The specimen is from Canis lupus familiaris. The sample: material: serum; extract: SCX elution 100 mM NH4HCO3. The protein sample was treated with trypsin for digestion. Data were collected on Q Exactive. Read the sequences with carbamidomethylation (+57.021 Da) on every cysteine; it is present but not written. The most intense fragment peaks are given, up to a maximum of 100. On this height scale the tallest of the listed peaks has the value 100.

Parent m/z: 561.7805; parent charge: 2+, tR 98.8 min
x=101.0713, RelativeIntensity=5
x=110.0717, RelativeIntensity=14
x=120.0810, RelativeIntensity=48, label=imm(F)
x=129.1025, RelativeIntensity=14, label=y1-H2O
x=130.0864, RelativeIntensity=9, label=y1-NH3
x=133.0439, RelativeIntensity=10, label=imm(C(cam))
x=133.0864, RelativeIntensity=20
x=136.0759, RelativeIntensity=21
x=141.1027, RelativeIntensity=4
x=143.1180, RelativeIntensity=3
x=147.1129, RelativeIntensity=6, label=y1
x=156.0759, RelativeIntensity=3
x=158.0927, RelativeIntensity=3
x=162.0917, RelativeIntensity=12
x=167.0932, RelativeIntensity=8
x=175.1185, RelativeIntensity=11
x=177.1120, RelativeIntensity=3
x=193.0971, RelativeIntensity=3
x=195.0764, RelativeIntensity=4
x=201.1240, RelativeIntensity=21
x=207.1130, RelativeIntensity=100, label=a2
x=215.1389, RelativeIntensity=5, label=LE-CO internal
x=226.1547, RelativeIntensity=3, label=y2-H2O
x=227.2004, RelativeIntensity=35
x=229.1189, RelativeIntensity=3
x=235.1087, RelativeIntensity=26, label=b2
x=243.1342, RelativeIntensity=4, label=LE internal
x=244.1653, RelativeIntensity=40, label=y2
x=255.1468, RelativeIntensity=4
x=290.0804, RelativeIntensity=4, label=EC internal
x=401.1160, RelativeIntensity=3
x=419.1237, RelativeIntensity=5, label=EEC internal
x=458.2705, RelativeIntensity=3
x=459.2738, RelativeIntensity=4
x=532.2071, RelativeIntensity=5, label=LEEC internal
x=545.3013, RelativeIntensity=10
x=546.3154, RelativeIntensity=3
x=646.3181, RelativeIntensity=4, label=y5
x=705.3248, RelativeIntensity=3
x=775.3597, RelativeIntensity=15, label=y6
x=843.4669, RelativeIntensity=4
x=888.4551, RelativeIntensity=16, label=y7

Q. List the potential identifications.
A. SFLEECLPK
Estimated probability: 99%
Competing matches: none close

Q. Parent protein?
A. Complement C3 (LOC484960, A0A8C0P4C6), residues 1175 to 1183.